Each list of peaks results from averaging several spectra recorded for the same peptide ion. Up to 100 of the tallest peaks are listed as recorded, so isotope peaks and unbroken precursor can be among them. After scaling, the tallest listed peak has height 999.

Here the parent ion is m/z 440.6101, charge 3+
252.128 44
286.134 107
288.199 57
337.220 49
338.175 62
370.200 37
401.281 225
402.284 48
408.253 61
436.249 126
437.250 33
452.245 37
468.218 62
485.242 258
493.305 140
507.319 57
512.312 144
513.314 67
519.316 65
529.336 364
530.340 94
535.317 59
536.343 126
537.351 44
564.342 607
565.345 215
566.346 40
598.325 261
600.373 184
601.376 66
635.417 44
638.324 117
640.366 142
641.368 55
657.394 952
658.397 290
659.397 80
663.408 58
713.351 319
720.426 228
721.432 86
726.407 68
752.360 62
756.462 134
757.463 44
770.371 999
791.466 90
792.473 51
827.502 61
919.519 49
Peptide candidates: {"KPGPLAVGAQILR": "99%"}
Modifications: none; Elemental formula: C60H106N18O15; Calculated monoisotopic mass: 1318.8085 Da; Explained intensity: 67%; Bonds covered: 8 of 12; Residues whose order the peaks leave open: K1-G3, P4-L5, L12-R13
Fragment matches:
288.20  y2
401.28  y3
529.34  y4
600.37  y5
657.39  y6
756.46  y7
827.50  y8
519.32  y10++
493.31  b5
564.34  b6
663.41  b7
720.43  b8
791.47  b9
919.52  b10
512.31  y4-NH3
640.37  y6-NH3
536.34  a6
635.42  a7
252.13  int. PGP
370.20  int. GAQI
436.25  int. PGPLA
535.32  int. PGPLAV
402.28  y3 iso1
437.25  int. PGPLA iso1
513.31  y4-NH3 iso1
530.34  y4 iso1
537.35  a6 iso1
565.35  b6 iso1
566.35  b6 iso2
601.38  y5 iso1
641.37  y6-NH3 iso1
658.40  y6 iso1
659.40  y6 iso2
721.43  b8 iso1
757.46  y7 iso1
792.47  b9 iso1

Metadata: The specimen is from Zea mays. The fragments were produced by CID.